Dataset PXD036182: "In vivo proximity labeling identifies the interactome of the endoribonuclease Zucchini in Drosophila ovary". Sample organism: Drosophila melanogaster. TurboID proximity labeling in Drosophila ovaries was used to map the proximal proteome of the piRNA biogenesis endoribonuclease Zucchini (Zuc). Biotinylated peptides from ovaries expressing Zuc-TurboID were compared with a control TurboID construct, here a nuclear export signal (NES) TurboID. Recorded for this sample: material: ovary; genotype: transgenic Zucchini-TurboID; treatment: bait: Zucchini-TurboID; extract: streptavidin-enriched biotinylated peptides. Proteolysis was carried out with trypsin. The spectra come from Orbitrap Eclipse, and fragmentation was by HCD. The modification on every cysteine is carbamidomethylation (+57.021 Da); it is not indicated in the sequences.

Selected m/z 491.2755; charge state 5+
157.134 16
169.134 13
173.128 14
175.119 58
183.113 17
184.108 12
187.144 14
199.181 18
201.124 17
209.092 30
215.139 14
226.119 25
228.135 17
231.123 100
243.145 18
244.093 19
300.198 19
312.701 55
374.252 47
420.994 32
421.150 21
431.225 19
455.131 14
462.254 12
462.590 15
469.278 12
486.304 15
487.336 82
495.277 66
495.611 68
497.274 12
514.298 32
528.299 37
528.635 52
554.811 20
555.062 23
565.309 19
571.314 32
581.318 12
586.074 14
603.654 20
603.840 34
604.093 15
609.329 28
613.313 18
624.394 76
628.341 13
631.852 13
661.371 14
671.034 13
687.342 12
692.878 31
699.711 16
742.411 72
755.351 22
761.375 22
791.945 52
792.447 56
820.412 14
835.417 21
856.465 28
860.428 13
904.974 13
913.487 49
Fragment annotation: y1 (175.119) | y3 (374.252) | y4 (487.336) | y5 (624.394) | y5^2 (312.701) | y11^2 (692.878) | y11^3 (462.254) | y12^2 (742.411) | y12^3 (495.277) | y13^2 (791.945) | y13^3 (528.299) | y14^2 (856.465) | y14^3 (571.314) | y15^2 (913.487) | y15^3 (609.329) | y18^3 (699.711) | b2 (228.135) | b5 (514.298) | y15-NH3^2 (904.974) | b5-NH3 (497.274) | a5 (486.304) | VT-CO internal (173.128) | VT-H2O internal (183.113) | TI-CO internal (187.144) | VT internal (201.124) | TI internal (215.139) | NK internal (243.145) | NE internal (244.093) | y11^3 M+1 (462.590) | y12^3 M+1 (495.611) | y13^3 M+1 (528.635) | y13^2 M+1 (792.447)
Sequence: INKSAINEVVTRECTIHLAKR
Confidence in the match: firm
Chemical formula: C104H182N34O32S
Bonds covered: 12 of 20
Protein: Large ribosomal subunit protein eL31 (RpL31, Q9V597)
Residues: 9-29
Taxon: Drosophila melanogaster
Neutral mass: 2451.341 Da
Stretches of unproven order: I1-N2, S4-A5, T11-I16, A19-K20